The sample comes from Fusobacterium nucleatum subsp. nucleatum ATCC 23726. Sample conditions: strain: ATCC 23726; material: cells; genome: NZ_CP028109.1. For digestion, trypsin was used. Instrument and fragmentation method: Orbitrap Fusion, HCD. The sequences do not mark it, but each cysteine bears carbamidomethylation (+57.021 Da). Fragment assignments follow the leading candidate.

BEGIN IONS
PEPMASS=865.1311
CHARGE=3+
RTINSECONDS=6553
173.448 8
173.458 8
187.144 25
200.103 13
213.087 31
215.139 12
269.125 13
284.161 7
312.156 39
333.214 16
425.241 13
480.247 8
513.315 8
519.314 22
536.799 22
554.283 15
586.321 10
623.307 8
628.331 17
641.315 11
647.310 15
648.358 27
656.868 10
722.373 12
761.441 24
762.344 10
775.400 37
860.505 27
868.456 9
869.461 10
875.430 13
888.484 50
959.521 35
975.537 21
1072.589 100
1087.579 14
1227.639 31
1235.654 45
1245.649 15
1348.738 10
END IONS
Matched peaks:
333.214,y3
519.314,y5
648.358,y6
761.441,y7
860.505,y8
975.537,y9
1072.589,y10
536.799,y10(2+)
1235.654,y11
1348.738,y12
628.331,b6
775.400,b7
888.484,b8
959.521,b9
1087.579,b10
1245.649,b12
1227.639,b12-H2O
187.144,TI-CO internal
200.103,AQ internal
213.087,PD internal
215.139,TI internal
312.156,PDV internal
425.241,PDVI internal
554.283,PDVIE internal
641.315,PDVIES internal
Best hit: KIEGAEFLAQGTIYPDVIESVSVK
Estimated probability: 99%
Formula: C118H189N27O38
Calculated mass: 2592.3687 Da
Intensity explained: 82%
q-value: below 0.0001
Organism: Fusobacterium nucleatum
Observed mass: 2592.371 Da
Order not fixed by the main ion series: K1-E6, G11-T12, S20-V21, S22-K24